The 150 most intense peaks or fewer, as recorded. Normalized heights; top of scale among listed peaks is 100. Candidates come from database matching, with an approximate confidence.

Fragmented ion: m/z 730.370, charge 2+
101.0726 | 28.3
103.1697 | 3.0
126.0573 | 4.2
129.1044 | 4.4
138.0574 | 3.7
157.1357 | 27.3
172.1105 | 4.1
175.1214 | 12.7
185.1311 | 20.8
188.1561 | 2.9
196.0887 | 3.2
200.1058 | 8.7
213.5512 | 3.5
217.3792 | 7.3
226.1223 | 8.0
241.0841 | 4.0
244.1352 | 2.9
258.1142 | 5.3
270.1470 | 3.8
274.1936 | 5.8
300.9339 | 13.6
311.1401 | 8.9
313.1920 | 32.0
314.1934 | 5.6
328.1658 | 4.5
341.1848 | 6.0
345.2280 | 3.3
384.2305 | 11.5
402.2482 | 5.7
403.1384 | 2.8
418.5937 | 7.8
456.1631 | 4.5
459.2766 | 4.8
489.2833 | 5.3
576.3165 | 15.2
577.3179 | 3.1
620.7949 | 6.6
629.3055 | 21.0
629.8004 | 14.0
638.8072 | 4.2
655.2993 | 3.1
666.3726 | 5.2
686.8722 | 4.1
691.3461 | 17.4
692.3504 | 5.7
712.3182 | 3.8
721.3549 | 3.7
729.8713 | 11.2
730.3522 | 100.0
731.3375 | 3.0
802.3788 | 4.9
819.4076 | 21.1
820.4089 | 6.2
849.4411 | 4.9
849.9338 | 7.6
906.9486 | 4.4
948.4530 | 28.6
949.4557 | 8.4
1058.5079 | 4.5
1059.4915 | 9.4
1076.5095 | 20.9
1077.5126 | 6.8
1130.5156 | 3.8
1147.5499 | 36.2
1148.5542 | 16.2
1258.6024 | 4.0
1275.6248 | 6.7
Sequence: AIQAQEQDSSGAVR - 99%
Formula: C58H98N20O24 | Explained intensity: 59% | Cleavages seen: 12 of 13 | Measured neutral mass: 1458.725 Da
What each peak is: 101.0726 imm Q, 157.1357 a2, 172.1105 internal QA-CO, 175.1214 y1, 185.1311 b2, 200.1058 internal QA, 258.1142 internal QE, 274.1936 y2, 313.1920 b3, 314.1934 b3 M+1, 328.1658 internal QAQ, 345.2280 y3, 384.2305 b4, 402.2482 y4, 489.2833 y5, 576.3165 y6, 577.3179 y6 M+1, 629.3055 y12-H2O 2+, 691.3461 y7, 692.3504 y7 M+1, 802.3788 y8-NH3, 819.4076 y8, 820.4089 y8 M+1, 948.4530 y9, 949.4557 y9 M+1, 1059.4915 y10-NH3, 1076.5095 y10, 1077.5126 y10 M+1, 1130.5156 y11-NH3, 1147.5499 y11, 1148.5542 y11 M+1, 1275.6248 y12

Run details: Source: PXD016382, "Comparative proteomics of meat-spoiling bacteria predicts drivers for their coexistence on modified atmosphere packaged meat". The protease used was trypsin. MS/MS on Q Exactive HF-X, fragmentation by HCD.